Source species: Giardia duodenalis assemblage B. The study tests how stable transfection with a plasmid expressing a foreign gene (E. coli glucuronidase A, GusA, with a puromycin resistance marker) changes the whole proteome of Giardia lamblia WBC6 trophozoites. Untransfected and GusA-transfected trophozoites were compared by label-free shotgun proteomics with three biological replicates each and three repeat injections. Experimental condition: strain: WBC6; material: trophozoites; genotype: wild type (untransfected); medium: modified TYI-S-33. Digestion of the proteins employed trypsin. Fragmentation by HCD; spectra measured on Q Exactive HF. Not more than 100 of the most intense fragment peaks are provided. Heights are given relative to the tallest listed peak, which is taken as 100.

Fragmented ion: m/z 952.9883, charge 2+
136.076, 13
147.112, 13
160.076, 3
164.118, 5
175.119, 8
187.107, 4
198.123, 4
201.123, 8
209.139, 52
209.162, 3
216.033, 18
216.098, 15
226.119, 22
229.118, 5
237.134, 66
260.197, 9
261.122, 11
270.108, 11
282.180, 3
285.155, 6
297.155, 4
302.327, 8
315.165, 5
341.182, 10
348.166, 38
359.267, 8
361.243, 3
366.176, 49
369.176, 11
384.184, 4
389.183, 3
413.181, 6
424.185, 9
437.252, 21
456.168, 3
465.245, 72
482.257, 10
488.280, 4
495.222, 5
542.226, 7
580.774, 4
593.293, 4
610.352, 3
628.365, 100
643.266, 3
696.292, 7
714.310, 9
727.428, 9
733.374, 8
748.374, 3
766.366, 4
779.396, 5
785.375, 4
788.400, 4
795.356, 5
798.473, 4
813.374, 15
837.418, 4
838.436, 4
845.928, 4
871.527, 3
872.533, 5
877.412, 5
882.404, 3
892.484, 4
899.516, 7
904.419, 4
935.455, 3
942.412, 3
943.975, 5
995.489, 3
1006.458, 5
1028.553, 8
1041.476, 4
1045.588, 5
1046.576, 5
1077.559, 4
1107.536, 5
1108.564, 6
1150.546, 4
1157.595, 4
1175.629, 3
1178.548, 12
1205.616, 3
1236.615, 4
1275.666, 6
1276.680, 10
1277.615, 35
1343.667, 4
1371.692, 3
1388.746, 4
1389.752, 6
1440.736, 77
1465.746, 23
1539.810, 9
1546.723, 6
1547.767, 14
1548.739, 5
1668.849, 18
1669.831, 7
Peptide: HVEVPWEETAVPGDVLK, probability 0.99
Modifications: none
Chemical formula: C87H133N21O27
Error: -3.1 ppm
Cleavages seen: 13 of 16
Order taken from the database: H1-V2, P12-D14
Peak identities: {"147.112": "y1", "201.123": "internal VE-CO", "209.139": "a2", "229.118": "internal VE", "237.134": "b2", "260.197": "y2", "270.108": "internal PGD", "348.166": "b3-H2O", "359.267": "y3", "366.176": "b3", "369.176": "internal VPGD", "413.181": "internal PWE", "437.252": "a4", "465.245": "b4", "482.257": "internal PGDVL", "542.226": "internal PWEE", "580.774": "b10-H2O(2+)", "610.352": "y6-H2O", "628.365": "y6", "714.310": "internal PWEETA", "727.428": "y7", "748.374": "b6", "798.473": "y8", "877.412": "b7", "899.516": "y9", "943.975": "parent-H2O(2+)", "1006.458": "b8", "1028.553": "y10", "1150.546": "a10", "1157.595": "y11", "1178.548": "b10", "1277.615": "b11", "1343.667": "y12", "1440.736": "y13", "1539.810": "y14", "1546.723": "b14", "1668.849": "y15"}